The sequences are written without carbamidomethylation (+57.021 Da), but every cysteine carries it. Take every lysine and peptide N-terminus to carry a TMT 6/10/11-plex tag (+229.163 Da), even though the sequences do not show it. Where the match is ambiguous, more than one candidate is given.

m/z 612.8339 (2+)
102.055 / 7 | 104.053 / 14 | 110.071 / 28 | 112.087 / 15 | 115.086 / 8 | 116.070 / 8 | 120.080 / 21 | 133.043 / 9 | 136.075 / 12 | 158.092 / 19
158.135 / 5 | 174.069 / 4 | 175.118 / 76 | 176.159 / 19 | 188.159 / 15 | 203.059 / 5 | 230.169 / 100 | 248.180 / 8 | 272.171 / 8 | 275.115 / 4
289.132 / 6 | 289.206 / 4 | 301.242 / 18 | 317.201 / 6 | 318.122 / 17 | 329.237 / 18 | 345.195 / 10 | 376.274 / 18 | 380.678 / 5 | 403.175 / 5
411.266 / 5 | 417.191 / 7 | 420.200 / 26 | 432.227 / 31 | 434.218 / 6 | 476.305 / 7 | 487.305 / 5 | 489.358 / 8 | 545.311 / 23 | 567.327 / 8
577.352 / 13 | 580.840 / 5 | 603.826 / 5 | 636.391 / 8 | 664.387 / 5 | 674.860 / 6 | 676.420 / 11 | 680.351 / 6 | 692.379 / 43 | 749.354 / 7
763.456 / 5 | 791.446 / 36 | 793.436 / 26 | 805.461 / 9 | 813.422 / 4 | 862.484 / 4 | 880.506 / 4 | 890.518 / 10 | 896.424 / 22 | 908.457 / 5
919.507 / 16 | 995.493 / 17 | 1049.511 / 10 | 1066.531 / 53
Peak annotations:
m/z 112.087: imm(R-17)
m/z 120.080: imm(F)
m/z 133.043: imm(C(cam))
m/z 158.092: y1-17
m/z 175.118: y1
m/z 230.169: tag ion
m/z 289.206: a1
m/z 317.201: b1
m/z 318.122: y2-17
m/z 417.191: y3-17
m/z 432.227: b2
m/z 434.218: y3
m/z 545.311: b3
m/z 603.826: precursor-18^2
m/z 664.387: a4
m/z 680.351: y5
m/z 692.379: b4
m/z 763.456: a5
m/z 791.446: b5
m/z 793.436: y6
m/z 890.518: b6
m/z 908.457: y7
Rank 1: SDIFVVCR [almost certain]
Molecular formula: C51[13C]4H90N13[15N]O15S
Matched intensity: 50%
Protein: Nucleoside diphosphate-linked moiety X motif 6 (NEMVEDRAFT_v1g34851, A7RG24)
Residues: 140-147
Measured neutral mass: 1223.653 Da

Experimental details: Sample organism: Nematostella vectensis. The proteins were cleaved with trypsin. The instrument was Q Exactive.